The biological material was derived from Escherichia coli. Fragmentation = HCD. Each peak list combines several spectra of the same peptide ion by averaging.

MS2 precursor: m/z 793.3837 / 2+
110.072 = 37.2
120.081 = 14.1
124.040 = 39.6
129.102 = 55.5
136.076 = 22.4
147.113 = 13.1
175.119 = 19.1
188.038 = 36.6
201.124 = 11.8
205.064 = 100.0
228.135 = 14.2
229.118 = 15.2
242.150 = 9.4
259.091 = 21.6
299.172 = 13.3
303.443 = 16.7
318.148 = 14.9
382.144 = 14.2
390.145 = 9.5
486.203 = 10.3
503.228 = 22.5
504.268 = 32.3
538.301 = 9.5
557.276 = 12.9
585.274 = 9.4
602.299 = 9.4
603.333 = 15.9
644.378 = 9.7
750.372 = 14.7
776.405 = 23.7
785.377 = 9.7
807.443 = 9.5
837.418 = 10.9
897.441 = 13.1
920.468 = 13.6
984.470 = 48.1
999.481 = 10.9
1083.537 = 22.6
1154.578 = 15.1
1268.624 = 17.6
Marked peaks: y4 at 504.268, y5 +V at 603.333, y6 +M[Oxidation] at 750.372, y7 +F at 897.441, y8 +S at 984.470, y9 +V at 1083.537, y10 +A at 1154.578, y11 +N at 1268.624, b2 +GM[Oxidation] at 205.064, b3 +I at 318.148, b5 +NA at 503.228, b6 +V at 602.299, y2-H2O at 259.091, y8-CH4SO at 920.468, b5-NH3 at 486.203, b6-CH4SO at 538.301, b6-NH3 at 585.274, internal VE-CO at 201.124, internal IN at 228.135, internal VE at 229.118, internal INA at 299.172, internal SFM[Oxidation] at 382.144, imm. F at 120.081
Proposed sequence: GM[Oxidation]INAVSFM[Oxidation]VKVEE - 0.99
Taxon: Escherichia coli; Order not shown by the fragments: G1-M2, K11-E14